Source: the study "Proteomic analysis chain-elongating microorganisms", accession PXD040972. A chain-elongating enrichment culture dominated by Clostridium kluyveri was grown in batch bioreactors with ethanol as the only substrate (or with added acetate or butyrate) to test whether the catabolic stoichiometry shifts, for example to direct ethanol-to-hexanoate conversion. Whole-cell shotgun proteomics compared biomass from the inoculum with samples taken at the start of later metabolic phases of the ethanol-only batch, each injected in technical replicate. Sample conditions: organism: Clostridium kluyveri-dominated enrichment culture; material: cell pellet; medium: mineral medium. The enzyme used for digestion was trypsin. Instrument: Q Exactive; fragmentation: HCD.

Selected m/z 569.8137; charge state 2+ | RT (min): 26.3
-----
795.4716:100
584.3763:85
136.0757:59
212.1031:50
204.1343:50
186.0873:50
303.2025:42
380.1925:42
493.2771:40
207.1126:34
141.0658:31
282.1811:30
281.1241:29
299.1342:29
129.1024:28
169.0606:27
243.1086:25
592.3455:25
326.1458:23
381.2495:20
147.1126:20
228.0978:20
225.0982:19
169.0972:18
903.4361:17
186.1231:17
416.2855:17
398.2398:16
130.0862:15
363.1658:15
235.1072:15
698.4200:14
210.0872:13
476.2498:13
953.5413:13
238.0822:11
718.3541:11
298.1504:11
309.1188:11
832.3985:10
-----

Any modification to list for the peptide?
Negative.

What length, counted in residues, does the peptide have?
Number of residues: 12.

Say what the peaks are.
y1-H2O	129.1024
y1-NH3	130.0862
y1	147.1126
b2-NH3	169.0606
internal PA	169.0972
b2	186.0873
y2-H2O	186.1231
y2	204.1343
internal PN	212.1031
b3-H2O	225.0982
b3	243.1086
internal PAI	282.1811
y3	303.2025
b4-H2O	326.1458
internal PNPA	380.1925
internal PAIV	381.2495
y8^2	398.2398
y4	416.2855
internal PNPAI	493.2771
y6	584.3763
internal PNPAIV	592.3455
y7	698.4200
y8	795.4716
y10	953.5413

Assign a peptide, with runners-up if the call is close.
ANGTPNPAIVGK
Estimated probability: 0.99